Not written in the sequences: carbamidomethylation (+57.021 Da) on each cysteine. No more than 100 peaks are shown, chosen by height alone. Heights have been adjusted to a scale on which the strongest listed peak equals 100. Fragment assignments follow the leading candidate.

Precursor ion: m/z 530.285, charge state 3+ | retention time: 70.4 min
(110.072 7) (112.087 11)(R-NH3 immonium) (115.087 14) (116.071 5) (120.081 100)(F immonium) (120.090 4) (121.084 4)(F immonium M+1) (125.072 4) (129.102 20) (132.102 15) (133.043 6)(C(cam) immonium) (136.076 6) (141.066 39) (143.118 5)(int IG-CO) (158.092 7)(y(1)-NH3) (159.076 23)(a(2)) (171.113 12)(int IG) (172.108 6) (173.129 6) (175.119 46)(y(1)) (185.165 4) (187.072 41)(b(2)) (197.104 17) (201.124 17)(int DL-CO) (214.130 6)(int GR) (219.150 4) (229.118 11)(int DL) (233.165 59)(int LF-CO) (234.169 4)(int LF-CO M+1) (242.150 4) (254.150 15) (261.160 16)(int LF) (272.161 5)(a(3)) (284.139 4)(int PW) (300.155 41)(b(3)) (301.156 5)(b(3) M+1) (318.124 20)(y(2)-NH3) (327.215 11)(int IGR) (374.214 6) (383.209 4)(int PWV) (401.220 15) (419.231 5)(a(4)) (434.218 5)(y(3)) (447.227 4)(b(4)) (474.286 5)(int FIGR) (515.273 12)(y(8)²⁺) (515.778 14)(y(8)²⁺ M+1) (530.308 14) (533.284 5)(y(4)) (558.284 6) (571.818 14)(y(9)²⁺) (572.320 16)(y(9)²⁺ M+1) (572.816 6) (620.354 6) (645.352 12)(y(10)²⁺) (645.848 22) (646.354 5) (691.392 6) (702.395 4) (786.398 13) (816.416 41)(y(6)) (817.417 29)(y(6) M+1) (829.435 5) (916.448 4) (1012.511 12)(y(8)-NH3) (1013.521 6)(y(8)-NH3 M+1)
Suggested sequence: ADLFIGRPWVVCR
Probability correct: 0.98
Could also be: none
Chemical formula: C73H113N21O17S | Theoretical neutral mass: 1587.8344 Da

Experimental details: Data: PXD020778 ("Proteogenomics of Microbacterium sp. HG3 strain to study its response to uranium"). Sample: Microbacterium sp. Sample details: strain: HG3. Protein digestion was performed with trypsin. Source instrument: Q Exactive HF.